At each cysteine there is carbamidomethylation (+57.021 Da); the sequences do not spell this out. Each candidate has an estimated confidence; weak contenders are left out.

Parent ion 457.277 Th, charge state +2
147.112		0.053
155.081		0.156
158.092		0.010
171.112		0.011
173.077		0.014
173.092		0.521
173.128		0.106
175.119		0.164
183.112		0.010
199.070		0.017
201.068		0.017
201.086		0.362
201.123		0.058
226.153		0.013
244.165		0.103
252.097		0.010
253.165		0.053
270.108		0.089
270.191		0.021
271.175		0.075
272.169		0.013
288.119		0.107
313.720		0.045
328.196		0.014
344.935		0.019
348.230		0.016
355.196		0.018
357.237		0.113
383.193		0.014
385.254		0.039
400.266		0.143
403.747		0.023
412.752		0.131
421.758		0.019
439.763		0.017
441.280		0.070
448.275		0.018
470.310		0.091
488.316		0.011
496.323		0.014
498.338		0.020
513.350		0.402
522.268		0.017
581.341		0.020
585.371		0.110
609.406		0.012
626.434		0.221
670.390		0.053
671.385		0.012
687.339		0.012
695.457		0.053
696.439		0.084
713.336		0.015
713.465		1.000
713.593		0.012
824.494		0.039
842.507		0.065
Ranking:
- AESLLRPK (confident)
Modified residues: none
Theoretical neutral mass: 912.5393 Da
Share of listed intensity explained: 80%
Bond coverage: 7 of 7
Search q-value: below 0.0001
Protein: Polyribonucleotide nucleotidyltransferase (pnp, Q6MMS2)
Position in protein: 244-251
Species: Bdellovibrio bacteriovorus
Interpreted peaks: {"147.112": "y1", "173.092": "a2", "173.128": "int. SL-CO", "183.112": "int. SL-H2O", "201.086": "b2", "201.123": "int. SL", "226.153": "y2-H2O", "244.165": "y2", "270.108": "b3-H2O", "270.191": "int. LR", "288.119": "b3", "313.720": "y5²⁺", "348.230": "y6-H2O²⁺", "357.237": "y6²⁺", "383.193": "b4-H2O", "400.266": "y3", "412.752": "y7-H2O²⁺", "421.758": "y7²⁺", "448.275": "precursor-H2O²⁺", "470.310": "int. SLLR", "496.323": "y4-NH3", "513.350": "y4", "609.406": "y5-NH3", "626.434": "y5", "670.390": "b6", "695.457": "y6-H2O", "696.439": "y6-NH3", "713.465": "y6", "824.494": "y7-H2O", "842.507": "y7"}

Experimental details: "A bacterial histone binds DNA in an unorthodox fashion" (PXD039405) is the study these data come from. Proteolytic enzyme: trypsin. Ions fragmented via HCD.